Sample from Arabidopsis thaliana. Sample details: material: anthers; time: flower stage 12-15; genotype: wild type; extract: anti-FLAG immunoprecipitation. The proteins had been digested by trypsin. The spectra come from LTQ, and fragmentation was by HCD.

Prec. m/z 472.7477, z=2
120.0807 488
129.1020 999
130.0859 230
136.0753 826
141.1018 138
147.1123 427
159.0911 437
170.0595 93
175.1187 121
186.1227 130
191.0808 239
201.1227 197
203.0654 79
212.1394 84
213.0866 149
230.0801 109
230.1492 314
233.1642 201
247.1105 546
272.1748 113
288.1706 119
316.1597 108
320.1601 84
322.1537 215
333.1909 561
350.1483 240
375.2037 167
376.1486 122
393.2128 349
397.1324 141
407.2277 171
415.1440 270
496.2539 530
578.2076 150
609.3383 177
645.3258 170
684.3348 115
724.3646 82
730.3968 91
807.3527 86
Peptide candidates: unknown
Precursor neutral mass: 943.481 Da